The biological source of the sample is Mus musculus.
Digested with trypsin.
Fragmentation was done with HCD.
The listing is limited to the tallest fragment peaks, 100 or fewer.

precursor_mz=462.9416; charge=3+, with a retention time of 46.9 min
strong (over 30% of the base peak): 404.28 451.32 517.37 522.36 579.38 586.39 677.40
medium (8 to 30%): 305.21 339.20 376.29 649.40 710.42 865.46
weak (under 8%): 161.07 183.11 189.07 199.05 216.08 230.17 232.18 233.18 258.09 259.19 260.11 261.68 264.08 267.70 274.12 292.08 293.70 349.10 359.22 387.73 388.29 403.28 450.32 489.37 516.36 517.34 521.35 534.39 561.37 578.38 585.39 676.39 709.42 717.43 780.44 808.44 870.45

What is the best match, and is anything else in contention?
(tmtpro)-VIC(cam)MGAK(tmtpro)
Estimated probability: 0.99
Next best: none close

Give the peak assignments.
161.07 (int. MG-CO); 189.07 (int. MG); 260.11 (int. MGA); 261.68 (y2++); 264.08 (int. C(cam)M-CO); 274.12 (int. IC(cam)); 292.08 (int. C(cam)M); 305.21 (whole tag); 349.10 (int. C(cam)MG); 376.29 (a1+); 404.28 (b1+); 451.32 (y1+); 489.37 (a2+); 517.37 (b2+); 522.36 (y2+); 561.37 (y3-H2O+); 579.38 (y3+); 649.40 (a3+); 677.40 (b3+); 710.42 (y4+); 780.44 (a4+); 808.44 (b4+); 865.46 (b5+); 870.45 (y5+)

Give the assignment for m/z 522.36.
Identity of m/z 522.36: y2+ - the last 2 residues (AK), charge 1+.

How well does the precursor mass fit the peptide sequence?
Error in ppm: +0.7 (calculated m/z 462.9413).

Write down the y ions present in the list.
y1, y2, y3, y4 and y5.

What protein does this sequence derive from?
Gamma-glutamylcyclotransferase (Ggct, Q9D7X8), residues 142 to 148.